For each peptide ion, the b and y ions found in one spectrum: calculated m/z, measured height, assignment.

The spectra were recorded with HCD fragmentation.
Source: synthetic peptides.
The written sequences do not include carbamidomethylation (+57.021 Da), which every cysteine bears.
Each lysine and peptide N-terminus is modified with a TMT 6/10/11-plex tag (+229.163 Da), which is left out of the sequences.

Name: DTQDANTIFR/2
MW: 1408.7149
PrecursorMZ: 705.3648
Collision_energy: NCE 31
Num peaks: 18
175.119 320 y1
322.187 60 y2
345.197 240 b1
435.271 30 y3
446.245 80 b2
536.319 40 y4
574.303 100 b3
650.362 40 y5
689.330 889 b4
721.399 999 y6
760.367 190 b5
836.426 110 y7
874.410 220 b6
964.485 110 y8
975.458 360 b7
1065.532 450 y9
1088.542 180 b8
1235.611 180 b9

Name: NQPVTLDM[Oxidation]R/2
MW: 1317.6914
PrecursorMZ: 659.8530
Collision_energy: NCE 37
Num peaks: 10
175.119 285 y1
322.154 489 y2
344.213 408 b1
472.272 754 b2
569.324 61 b3
668.393 245 b4
769.441 224 b5
847.434 41 y7
882.525 122 b6
997.552 999 b7

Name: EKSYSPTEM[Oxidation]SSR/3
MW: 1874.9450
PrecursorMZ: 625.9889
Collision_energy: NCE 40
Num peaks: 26
175.119 551 y1
262.151 264 y2
349.183 218 y3
358.739 149 b2 2+
359.213 230 b1
402.255 333 b3 2+
412.184 46 y7 2+
483.787 517 b4 2+
496.218 46 y4
527.303 999 b5 2+
575.829 46 b6 2+
626.353 769 b7 2+
690.874 758 b8 2+
716.471 34 b2
726.309 23 y6
759.377 620 y11 2+
764.392 34 b9 2+
803.503 46 b3
807.908 46 b10 2+
823.361 57 y7
851.424 69 b11 2+
910.393 34 y8
966.566 92 b4
1053.598 161 b5
1160.489 23 y10
1251.698 11 b7

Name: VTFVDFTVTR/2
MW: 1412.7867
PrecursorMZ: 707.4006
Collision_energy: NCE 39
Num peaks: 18
175.119 569 y1
276.167 100 y2
329.239 519 b1
375.235 60 y3
430.286 240 b2
476.283 50 y4
577.355 270 b3
623.351 999 y5
676.423 210 b4
738.378 90 y6
791.450 699 b5
837.446 60 y7
938.518 120 b6
984.515 70 y8
1039.566 110 b7
1085.563 260 y9
1138.635 20 b8
1239.682 50 b9

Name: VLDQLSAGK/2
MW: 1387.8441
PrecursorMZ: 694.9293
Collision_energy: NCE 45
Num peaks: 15
329.239 709 b1
376.276 210 y1
433.297 310 y2
442.323 240 b2
504.334 220 y3
557.350 999 b3
591.366 320 y4
685.408 390 b4
704.450 110 y5
798.492 110 b5
832.509 90 y6
885.524 90 b6
947.536 60 y7
956.561 20 b7
1060.620 40 y8

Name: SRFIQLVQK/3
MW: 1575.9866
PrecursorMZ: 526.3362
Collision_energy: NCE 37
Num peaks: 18
237.155 180 b2 2+
252.671 30 y2 2+
302.205 40 y3 2+
310.690 50 b3 2+
367.232 70 b4 2+
376.276 559 y1
431.261 490 b5 2+
473.303 40 b2
487.803 480 b6 2+
504.334 999 y2
537.337 320 b7 2+
601.366 170 b8 2+
603.403 470 y3
733.456 60 b4
861.514 120 b5
974.598 110 b6
1073.667 100 b7
1201.725 30 b8

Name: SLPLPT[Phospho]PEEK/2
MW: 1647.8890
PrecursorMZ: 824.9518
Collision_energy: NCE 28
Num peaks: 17
317.202 170 b1
376.276 160 y1
430.286 609 b2
505.244 30 y6 2+
505.318 90 y2
527.339 40 b3
610.312 40 y8 2+
634.361 10 y3
640.423 519 b4
666.854 40 y9 2+
731.414 999 y4
737.476 10 b5
918.490 20 b6
1009.480 110 y6
1144.585 20 b8
1219.617 90 y8
1273.628 20 b9

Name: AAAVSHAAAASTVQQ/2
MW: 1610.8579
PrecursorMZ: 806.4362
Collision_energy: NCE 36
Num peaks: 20
147.076 40 y1
275.135 70 y2
301.207 30 b1
372.244 30 b2
374.203 20 y3
419.243 759 b7 2+
443.282 100 b3
454.761 999 b8 2+
490.280 979 b9 2+
525.798 490 b10 2+
542.350 130 b4
569.314 80 b11 2+
619.838 20 b12 2+
629.382 180 b5
766.441 80 b6
837.478 80 b7
908.515 60 b8
979.552 50 b9
1050.589 30 b10
1137.621 10 b11

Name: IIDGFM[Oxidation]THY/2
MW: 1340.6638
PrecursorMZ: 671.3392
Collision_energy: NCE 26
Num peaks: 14
319.140 579 y2
343.254 140 b1
420.188 220 y3
456.338 80 b2
567.223 40 y4
571.365 639 b3
580.802 999 b8 2+
628.387 110 b4
771.313 380 y6
775.455 310 b5
886.340 60 y7
922.491 490 b6
999.424 140 y8
1023.538 699 b7

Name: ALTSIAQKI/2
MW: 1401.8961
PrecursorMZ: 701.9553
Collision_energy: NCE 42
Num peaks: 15
301.207 999 b1
414.291 470 b2
489.360 290 y2
515.339 310 b3
602.371 470 b4
617.418 180 y3
636.408 80 b8 2+
688.456 320 y4
715.455 230 b5
786.492 220 b6
801.540 70 y5
888.572 100 y6
914.551 100 b7
989.619 120 y7
1102.703 60 y8

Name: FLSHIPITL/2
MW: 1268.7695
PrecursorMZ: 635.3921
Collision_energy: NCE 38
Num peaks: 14
132.102 20 y1
233.150 470 y2
346.234 40 y3
357.710 999 b4 2+
377.239 160 b1
414.252 340 b5 2+
443.286 280 y4
462.779 120 b6 2+
490.323 190 b2
519.321 30 b7 2+
556.370 10 y5
577.355 589 b3
714.414 999 b4
827.498 280 b5

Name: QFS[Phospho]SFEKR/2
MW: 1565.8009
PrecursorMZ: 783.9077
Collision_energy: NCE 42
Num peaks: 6
175.119 480 y1
358.229 999 b1
448.264 40 y5 2+
505.297 270 b2
532.377 589 y2
895.520 100 y5